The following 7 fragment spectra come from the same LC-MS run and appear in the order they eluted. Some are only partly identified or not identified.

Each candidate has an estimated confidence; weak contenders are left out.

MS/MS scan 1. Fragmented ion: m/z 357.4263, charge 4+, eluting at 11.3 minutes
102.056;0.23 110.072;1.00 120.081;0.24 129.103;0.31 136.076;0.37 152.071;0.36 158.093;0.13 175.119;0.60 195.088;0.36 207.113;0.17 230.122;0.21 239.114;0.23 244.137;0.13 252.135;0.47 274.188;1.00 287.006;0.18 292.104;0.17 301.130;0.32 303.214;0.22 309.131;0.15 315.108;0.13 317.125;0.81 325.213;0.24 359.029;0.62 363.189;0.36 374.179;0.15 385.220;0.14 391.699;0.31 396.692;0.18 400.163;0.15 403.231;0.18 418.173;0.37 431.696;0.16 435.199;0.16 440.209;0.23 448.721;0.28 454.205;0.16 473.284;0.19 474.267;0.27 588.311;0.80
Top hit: YH[+15.9949]TINGHNAEVR
Match confidence: 0.70
Alternative assignments: -
Marked peaks:
  110.072 imm H
  274.188 y2
  317.125 b2
  588.311 y5
  175.119 y1
  418.173 b3
  136.076 imm Y
  195.088 internal GH
  363.189 y6(2+)
  391.699 y7(2+)
  448.721 y8(2+)
  474.267 y4
  440.209 y8-NH3(2+)
  102.056 imm E
  403.231 y3
  309.131 internal NGH
  400.163 b3-H2O
  385.220 y3-H2O
  158.093 y1-NH3

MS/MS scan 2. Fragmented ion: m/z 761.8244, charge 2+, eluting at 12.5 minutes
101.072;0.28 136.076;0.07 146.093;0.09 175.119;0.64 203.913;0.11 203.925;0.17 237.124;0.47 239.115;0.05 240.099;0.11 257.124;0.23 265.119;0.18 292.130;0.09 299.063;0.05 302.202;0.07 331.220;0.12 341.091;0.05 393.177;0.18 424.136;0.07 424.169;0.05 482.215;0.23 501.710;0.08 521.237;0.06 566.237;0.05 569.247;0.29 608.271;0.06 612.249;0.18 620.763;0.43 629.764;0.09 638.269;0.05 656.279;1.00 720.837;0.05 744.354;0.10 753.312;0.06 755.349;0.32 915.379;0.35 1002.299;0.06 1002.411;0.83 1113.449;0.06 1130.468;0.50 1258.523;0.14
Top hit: TYQQSC[+57.0215]VSSC[+47.9847]RR
Match confidence: 0.90
Alternative assignments: -
Monoisotopic mass: 1521.6300 Da
Taxon: Homo sapiens
Marked peaks:
  656.279 y5
  1002.411 y8
  175.119 y1
  1130.468 y9
  237.124 a2
  620.763 y10-H2O(2+)
  915.379 y7
  755.349 y6
  569.247 y4
  101.072 imm Q
  257.124 internal QQ
  482.215 y3
  393.177 b3
  265.119 b2
  1258.523 y10
  331.220 y2
  629.764 y10(2+)
  292.130 internal YQ
  501.710 y8(2+)
  136.076 imm Y
  1113.449 y9-NH3
  753.312 precursor-NH3(2+)
  608.271 b5
  521.237 b4
  638.269 y5-H2O

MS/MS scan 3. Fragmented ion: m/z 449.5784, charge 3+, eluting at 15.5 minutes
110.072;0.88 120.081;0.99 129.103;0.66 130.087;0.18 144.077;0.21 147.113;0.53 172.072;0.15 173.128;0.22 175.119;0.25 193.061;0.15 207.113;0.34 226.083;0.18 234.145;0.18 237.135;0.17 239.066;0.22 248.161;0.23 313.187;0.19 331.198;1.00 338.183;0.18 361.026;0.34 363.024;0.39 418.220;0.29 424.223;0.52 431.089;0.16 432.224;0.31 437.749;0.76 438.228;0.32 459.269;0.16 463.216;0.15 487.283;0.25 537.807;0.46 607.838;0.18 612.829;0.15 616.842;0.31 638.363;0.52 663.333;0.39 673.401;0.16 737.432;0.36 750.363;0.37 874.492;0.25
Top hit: NGTTVHVGIHPSK
Match confidence: 0.99
Alternative assignments: -
Monoisotopic mass: 1345.7102 Da
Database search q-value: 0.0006
Marked peaks:
  331.198 y3
  110.072 imm H
  437.749 y8(2+)
  129.103 y1-H2O
  147.113 y1
  638.363 y6
  537.807 y10(2+)
  737.432 y7
  616.842 y12(2+)
  487.283 y9(2+)
  874.492 y8
  144.077 a2
  313.187 y3-H2O
  338.183 internal TVH
  234.145 y2
  130.087 y1-NH3
  607.838 y12-H2O(2+)
  237.135 internal VH
  172.072 b2

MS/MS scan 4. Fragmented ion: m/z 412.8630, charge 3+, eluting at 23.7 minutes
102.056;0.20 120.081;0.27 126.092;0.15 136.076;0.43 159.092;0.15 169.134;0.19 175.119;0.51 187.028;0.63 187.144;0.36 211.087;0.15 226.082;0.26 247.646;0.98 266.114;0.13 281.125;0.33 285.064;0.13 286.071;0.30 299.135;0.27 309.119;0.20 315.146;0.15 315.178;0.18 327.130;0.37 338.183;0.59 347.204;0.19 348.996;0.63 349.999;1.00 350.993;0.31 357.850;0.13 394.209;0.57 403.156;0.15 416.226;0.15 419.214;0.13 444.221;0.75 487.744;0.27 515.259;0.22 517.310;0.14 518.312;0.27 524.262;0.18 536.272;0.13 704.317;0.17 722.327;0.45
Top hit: SRAEAE[-18.0106]SWYR
Match confidence: 0.45
Alternative assignments: SRAEAES[-18.0106]WYR (confidence 0.40)
These differ only in where the modification sits.
Marked peaks, assuming the first:
  444.221 b4
  338.183 y2
  175.119 y1
  722.327 y5
  136.076 imm Y
  515.259 b5
  102.056 imm E
  315.178 b3
  524.262 y3
  704.317 y5-H2O
  159.092 imm W
  416.226 a4

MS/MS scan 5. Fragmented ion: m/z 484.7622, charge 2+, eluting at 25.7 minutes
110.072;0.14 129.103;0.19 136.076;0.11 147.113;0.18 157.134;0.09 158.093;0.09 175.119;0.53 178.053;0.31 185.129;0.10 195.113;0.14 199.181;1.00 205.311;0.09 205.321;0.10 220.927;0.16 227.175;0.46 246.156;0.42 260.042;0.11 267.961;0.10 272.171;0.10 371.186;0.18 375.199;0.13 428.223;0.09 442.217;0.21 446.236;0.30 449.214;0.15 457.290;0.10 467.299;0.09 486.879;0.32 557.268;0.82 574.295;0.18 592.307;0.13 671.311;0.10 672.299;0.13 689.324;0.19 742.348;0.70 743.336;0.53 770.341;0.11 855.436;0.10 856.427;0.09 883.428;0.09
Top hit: LLAD[-18.0106]QAEAR
Match confidence: 0.70
Alternative assignments: -
Marked peaks:
  199.181 a2
  557.268 y5-NH3
  742.348 y7
  175.119 y1
  227.175 b2
  246.156 y2
  446.236 y4
  574.295 y5
  375.199 y3
  855.436 y8
  185.129 internal LA
  671.311 y6
  158.093 y1-NH3
  428.223 y8(2+)
  157.134 internal LA-CO

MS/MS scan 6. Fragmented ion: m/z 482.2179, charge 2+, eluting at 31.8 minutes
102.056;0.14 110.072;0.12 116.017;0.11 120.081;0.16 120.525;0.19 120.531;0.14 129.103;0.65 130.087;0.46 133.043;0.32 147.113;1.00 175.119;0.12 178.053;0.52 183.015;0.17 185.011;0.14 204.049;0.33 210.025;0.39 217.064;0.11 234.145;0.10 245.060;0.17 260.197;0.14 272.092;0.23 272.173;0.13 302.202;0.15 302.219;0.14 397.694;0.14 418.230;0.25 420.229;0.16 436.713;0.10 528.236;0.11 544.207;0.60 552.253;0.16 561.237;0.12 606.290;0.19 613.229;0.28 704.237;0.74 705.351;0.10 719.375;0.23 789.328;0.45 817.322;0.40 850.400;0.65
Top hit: M[+15.9949]D[-18.0106]LGEC[+57.0215]LK
Match confidence: 0.90
Alternative assignments: -
Monoisotopic mass: 962.4201 Da
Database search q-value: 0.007
Taxon: Homo sapiens
Marked peaks:
  147.113 y1
  704.237 b6
  129.103 y1-H2O
  544.207 b5
  130.087 y1-NH3
  789.328 a7
  817.322 b7
  133.043 imm C(cam)
  719.375 y6
  606.290 y5
  245.060 b2
  420.229 y3
  102.056 imm E
  260.197 y2
  217.064 a2

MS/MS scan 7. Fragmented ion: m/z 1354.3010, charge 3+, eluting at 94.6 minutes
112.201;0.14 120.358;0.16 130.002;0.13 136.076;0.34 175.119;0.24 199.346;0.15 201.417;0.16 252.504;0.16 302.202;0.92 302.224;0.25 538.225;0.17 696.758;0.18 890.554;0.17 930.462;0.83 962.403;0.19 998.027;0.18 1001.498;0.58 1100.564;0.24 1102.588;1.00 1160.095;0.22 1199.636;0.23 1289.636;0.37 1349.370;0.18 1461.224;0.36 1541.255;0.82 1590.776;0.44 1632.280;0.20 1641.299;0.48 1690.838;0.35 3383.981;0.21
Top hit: DAYGNC[+57.0215]VTVC[+57.0215]NMEN[+0.9840]LDPLGIHTGESIVVAPSQTLNDR
Match confidence: 0.45
Alternative assignments: DAYGNC[+57.0215]VTVC[+57.0215]N[+0.9840]MENLDPLGIHTGESIVVAPSQTLNDR (confidence 0.40)
These differ only in where the modification sits.
Taxon: Homo sapiens
Marked peaks, assuming the first:
  1102.588 y21(2+)
  930.462 y8
  1541.255 y28(2+)
  1001.498 y9
  1641.299 y30(2+)
  1590.776 y29(2+)
  1461.224 y27(2+)
  1690.838 y31(2+)
  136.076 imm Y
  175.119 y1
  1100.564 y10
  1199.636 y11
  1160.095 y22(2+)
  1632.280 y30-H2O(2+)
  962.403 b9-H2O

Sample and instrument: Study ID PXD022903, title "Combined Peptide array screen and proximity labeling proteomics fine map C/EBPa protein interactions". Taxon: Homo sapiens. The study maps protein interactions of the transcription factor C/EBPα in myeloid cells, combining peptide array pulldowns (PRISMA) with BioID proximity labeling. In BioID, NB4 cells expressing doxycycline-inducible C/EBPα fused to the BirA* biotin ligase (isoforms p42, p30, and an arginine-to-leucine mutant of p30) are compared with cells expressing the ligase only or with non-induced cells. Conditions of this sample: strain: NB4; material: cells; genotype: BirA* ligase only (control); extract: neutravidin pulldown of biotinylated proteins; method: BioID, label-free DDA, Q Exactive HF-X. Protease for the digest: trypsin. MS2 fragmentation method: HCD.